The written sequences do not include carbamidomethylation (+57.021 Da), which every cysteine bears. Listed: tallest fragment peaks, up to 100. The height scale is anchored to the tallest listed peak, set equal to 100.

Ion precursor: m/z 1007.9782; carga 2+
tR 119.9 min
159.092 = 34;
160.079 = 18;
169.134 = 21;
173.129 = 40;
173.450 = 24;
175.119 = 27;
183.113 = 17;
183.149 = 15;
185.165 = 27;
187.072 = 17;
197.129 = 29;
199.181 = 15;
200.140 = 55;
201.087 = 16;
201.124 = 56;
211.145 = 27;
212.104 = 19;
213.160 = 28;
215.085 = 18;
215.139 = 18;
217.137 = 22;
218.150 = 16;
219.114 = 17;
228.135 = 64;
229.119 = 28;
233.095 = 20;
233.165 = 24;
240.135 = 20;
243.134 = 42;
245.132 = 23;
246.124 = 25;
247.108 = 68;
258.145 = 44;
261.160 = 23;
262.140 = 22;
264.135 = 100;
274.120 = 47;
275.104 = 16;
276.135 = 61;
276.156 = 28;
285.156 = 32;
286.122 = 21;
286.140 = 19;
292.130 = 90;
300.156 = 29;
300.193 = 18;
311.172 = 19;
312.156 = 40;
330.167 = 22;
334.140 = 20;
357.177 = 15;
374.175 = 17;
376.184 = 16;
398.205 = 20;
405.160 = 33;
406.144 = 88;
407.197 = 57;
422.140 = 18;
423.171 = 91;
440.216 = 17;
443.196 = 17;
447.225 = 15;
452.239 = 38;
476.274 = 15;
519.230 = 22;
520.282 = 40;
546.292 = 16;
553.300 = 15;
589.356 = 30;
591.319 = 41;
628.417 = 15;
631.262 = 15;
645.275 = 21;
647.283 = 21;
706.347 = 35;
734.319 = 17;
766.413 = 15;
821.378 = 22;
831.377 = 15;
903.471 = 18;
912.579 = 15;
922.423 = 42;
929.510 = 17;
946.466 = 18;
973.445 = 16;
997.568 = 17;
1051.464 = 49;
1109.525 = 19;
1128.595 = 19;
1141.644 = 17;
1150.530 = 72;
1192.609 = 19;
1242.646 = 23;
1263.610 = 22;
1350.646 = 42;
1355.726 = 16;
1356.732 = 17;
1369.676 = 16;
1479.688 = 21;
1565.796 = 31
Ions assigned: 276.16 y2; 407.20 y3; 520.28 y4; 591.32 y5; 706.35 y6; 821.38 y7; 922.42 y8; 1051.46 y9; 1150.53 y10; 1263.61 y11; 1350.65 y12; 1479.69 y13; 292.13 b2; 423.17 b3; 258.15 y2-H2O; 274.12 b2-H2O; 275.10 b2-NH3; 405.16 b3-H2O; 406.14 b3-NH3; 519.23 b4-NH3; 647.28 b5-H2O; 734.32 b6-H2O; 946.47 b8-H2O; 264.14 a2; 300.16 DAL internal; 300.19 SIV internal; 312.16 LES-H2O internal; 330.17 LES internal; 374.18 MLE internal
Assignment: QYMLESIVETDDALMEK
Estimated probability: 90%
Chemical formula: C86H139N19O32S2
Error: +7.1 ppm
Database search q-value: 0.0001
From protein: Elongation factor G (fusA, Q8R602)
Position in protein: 214-230
Organism: Fusobacterium nucleatum
Order not shown by the fragments: Q1-Y2, E16-K17

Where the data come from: The sample is from Fusobacterium nucleatum subsp. nucleatum ATCC 23726. Sample details: strain: ATCC 23726; material: cells; genome: NZ_CP028109.1. enzyme=trypsin. Fragment spectra were generated by HCD and measured on Orbitrap Fusion.